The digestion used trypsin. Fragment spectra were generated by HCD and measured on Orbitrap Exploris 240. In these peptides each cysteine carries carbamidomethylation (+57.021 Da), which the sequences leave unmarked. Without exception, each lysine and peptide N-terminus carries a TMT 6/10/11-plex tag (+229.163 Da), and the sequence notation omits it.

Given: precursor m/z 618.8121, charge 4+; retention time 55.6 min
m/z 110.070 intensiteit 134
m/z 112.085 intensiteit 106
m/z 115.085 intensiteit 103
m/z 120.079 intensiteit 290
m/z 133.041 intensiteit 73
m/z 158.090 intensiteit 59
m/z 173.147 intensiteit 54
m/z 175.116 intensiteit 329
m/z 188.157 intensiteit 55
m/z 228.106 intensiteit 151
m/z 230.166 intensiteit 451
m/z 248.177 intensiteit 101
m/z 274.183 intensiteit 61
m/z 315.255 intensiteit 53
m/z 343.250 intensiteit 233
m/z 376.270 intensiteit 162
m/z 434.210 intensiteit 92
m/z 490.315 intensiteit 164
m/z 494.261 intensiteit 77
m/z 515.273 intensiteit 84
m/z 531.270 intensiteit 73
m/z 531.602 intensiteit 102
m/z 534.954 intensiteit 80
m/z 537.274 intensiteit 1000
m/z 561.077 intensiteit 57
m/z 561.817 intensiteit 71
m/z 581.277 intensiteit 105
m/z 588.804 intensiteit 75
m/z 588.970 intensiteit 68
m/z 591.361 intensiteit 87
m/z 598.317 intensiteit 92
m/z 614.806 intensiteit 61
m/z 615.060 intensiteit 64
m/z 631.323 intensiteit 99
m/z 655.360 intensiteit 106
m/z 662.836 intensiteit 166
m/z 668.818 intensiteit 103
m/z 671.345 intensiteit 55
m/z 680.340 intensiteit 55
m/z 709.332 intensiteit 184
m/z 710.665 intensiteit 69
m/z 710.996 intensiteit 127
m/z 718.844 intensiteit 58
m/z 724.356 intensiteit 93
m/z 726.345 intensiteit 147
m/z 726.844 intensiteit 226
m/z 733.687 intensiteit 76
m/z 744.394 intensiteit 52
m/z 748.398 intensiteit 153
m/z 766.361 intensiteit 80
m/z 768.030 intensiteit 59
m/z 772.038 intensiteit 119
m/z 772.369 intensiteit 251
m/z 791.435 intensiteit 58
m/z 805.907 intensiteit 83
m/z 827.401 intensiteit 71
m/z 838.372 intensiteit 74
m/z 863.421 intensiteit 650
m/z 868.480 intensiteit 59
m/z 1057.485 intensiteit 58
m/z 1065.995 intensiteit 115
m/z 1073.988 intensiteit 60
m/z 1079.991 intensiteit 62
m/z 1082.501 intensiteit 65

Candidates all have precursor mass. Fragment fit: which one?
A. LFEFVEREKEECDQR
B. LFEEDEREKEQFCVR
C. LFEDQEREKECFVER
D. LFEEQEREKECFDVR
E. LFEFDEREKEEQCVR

Option B. Count the b and y ions that match: 4 for A, 17 for B, 5 for C, 7 for D and 8 for E.

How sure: 0.99
Fragment ions:
y1 175.116
y2 274.183
y3 434.210
y4 581.277
y5 709.332
y6 838.372
y7 2+ 598.317
y8 2+ 662.836
y9 3+ 494.261
y10 3+ 537.274
y14 3+ 710.665
b1 343.250
b2 490.315
b4 748.398
b5 863.421
b11 3+ 631.323
b12 3+ 680.340
b13 3+ 733.687
y1-NH3 158.090
a1 315.255
a3 591.361
int. EKEQ 744.394
imm R-NH3 112.085
imm F 120.079
imm C(cam) 133.041
tag ion 230.166
y14 3+ isotope 710.996